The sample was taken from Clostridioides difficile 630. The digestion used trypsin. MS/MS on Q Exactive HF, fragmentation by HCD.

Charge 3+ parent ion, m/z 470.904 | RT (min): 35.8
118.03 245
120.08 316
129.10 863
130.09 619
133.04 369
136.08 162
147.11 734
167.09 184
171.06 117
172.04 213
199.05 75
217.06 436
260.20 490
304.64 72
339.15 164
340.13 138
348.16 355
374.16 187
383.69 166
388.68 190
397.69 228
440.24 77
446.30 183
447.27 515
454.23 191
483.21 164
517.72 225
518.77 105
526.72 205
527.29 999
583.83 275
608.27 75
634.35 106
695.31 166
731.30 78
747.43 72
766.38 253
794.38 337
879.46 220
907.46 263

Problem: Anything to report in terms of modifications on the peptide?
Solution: Yes, modified as follows: cyclised carbamidomethylation on C1 and carbamidomethylation on C4.

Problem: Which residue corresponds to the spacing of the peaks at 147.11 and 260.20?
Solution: That is a gap of 113.09, so it matches leucine or isoleucine (L/I) (residue mass 113.08).

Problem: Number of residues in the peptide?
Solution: Residues: 12.

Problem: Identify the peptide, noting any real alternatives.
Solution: C(pyrocam)TIC(cam)GRPHSVLK - high, 90%

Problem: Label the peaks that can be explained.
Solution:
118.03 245 none
120.08 316 none
129.10 863 y1-H2O
130.09 619 y1-NH3
133.04 369 immonium C(cam)
136.08 162 none
147.11 734 y1
167.09 184 none
171.06 117 none
172.04 213 none
199.05 75 none
217.06 436 a2
260.20 490 y2
304.64 72 none
339.15 164 none
340.13 138 b3-H2O
348.16 355 none
374.16 187 internal C(cam)GR
383.69 166 none
388.68 190 none
397.69 228 none
440.24 77 none
446.30 183 y4
447.27 515 y8++
454.23 191 none
483.21 164 b8++
517.72 225 b9-H2O++
518.77 105 y9-NH3++
526.72 205 b9++
527.29 999 y9++
583.83 275 y10++
608.27 75 none
634.35 106 y11++
695.31 166 none
731.30 78 b6
747.43 72 none
766.38 253 none
794.38 337 none
879.46 220 none
907.46 263 none

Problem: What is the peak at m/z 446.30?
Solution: Peak at m/z 446.30, assigned y4: the last 4 residues (SVLK), charge 1+.

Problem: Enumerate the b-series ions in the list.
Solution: b6, b8 and b9.

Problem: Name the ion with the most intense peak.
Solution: That's y9++ at m/z 527.29, in other words the last 9 residues (CGRPHSVLK), charge 2+.